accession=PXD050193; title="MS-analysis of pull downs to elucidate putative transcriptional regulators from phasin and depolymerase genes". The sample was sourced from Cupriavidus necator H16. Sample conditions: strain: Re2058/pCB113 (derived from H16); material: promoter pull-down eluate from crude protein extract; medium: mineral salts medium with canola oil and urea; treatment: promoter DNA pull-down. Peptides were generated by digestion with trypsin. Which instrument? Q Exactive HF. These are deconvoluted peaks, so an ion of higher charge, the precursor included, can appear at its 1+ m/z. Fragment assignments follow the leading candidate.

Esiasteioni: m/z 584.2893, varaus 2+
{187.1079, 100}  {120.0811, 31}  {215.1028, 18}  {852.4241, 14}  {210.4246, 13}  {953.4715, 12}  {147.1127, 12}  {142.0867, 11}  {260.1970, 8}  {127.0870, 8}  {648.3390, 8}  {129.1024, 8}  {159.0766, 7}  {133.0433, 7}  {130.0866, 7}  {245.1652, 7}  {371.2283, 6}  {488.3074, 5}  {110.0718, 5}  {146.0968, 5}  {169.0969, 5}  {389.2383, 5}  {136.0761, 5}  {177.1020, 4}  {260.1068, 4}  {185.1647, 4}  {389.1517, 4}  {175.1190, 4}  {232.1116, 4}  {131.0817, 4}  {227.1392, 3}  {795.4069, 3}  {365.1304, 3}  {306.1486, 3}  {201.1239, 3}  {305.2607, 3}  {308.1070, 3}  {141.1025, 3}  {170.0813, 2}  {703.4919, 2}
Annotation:
ion	m/z
y1 +K	147.1127
y2 +L	260.1970
y3 +E	389.2383
y4 +V	488.3074
y5 +C(+57.02)	648.3390
y6 +F	795.4069
y7 +G	852.4241
y8 +T	953.4715
b2 +DV	215.1028
y1-H2O	129.1024
y1-NH3	130.0866
y3-H2O	371.2283
a2	187.1079
int TG-CO	131.0817
int TG	159.0766
int VT	201.1239
int C(+57.02)V-CO	232.1116
int C(+57.02)V	260.1068
int FC(+57.02)	308.1070
int GFC(+57.02)	365.1304
int C(+57.02)VE	389.1517
imm F	120.0811
imm C(cam)	133.0433
Best candidate: DVTGFC(+57.02)VELK (confident, 99%)
PTMs: carbamidomethylation on C6; Formula: C51H82N12O17S; Theoretical neutral mass: 1166.5642 Da; Mass error: -0.1 ppm; Matched intensity: 76%; Backbone bonds with an ion: 8 of 9; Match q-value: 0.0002; Protein: Uncharacterized protein (H16_A3349, Q0K6F3); Protein positions: 77-86; Order taken from the database: D1-V2